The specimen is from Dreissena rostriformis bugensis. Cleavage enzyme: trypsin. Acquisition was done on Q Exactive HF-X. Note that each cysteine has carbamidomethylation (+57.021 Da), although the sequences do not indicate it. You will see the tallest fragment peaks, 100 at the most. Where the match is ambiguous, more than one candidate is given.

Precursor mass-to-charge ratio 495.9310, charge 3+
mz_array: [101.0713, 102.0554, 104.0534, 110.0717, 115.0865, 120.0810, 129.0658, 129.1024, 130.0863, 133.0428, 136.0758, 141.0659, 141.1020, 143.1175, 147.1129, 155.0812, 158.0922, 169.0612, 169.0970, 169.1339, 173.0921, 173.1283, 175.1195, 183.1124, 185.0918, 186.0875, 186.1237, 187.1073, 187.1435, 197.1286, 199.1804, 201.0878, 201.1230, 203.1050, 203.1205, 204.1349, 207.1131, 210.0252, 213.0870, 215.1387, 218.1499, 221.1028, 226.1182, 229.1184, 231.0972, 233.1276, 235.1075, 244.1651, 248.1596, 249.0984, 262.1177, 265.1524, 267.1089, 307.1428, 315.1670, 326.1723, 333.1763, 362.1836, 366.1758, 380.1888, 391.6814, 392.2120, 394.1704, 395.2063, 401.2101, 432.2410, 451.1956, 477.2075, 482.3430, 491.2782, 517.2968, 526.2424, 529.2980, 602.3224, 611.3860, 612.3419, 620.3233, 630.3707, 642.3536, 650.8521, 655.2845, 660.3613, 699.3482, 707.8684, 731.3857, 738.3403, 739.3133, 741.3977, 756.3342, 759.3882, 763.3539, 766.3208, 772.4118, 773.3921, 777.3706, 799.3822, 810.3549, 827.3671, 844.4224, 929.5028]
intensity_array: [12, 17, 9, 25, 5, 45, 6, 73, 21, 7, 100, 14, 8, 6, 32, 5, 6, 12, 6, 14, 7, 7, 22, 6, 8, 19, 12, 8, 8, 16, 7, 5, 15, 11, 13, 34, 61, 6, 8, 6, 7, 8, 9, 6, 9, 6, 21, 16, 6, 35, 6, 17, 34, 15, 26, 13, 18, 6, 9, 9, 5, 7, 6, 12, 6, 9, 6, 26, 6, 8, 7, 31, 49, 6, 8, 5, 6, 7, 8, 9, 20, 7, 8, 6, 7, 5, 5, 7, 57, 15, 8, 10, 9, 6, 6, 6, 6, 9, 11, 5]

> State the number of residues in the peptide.
Residue count: 13.

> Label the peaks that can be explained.
147.11 (y1 +K), 204.13 (y2 +G), 333.18 (y3 +E), 432.24 (y4 +V), 529.30 (y5 +P), 265.15 (y5^2), 650.85 (y11^2), 707.87 (y12^2 +N), 186.09 (b2 +AN), 129.10 (y1-18), 130.09 (y1-17), 186.12 (y2-18), 187.11 (y2-17), 315.17 (y3-18), 169.06 (b2-17), 158.09 (a2), 326.17 (internal-PVE), 101.07 (Imm-Q), 102.06 (Imm-E), 136.08 (Imm-Y)

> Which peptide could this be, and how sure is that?
* ANNQRPYLPVEGK (99%)

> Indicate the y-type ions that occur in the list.
y1, y2, y3, y4, y5, y11 and y12.